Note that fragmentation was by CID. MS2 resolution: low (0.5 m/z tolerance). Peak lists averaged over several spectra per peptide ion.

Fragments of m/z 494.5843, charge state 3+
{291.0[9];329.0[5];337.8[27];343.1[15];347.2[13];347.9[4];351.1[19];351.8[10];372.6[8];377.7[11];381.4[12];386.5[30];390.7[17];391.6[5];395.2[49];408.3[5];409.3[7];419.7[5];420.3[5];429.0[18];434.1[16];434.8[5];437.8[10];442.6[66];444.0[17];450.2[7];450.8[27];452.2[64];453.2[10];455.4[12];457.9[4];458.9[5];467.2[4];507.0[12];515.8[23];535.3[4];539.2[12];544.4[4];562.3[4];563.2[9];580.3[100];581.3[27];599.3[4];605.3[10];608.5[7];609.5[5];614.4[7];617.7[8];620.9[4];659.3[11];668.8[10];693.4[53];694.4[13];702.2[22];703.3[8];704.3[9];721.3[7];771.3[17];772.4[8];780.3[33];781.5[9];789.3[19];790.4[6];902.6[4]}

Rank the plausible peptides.
VHTSNYSIQGFTK
Posterior probability: 99%
Lower-ranked matches: none in contention

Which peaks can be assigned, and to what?
580.3 y5
442.6 b8-18^2
452.2 y4
693.4 y6
395.2 y3
780.3 y7
581.3 y5 13C
515.8 b9^2
702.2 b6
789.3 b7
771.3 b7-18
390.7 y7^2
347.2 y6^2
694.4 y6 13C
539.2 b5
659.3 b12-18^2
668.8 b12^2
351.8 b6^2
453.2 y4 13C
563.2 y5-17
772.4 b7-18 13C
703.3 b6 13C
617.7 b11^2
790.4 b7 13C
544.4 b10^2
562.3 y5-18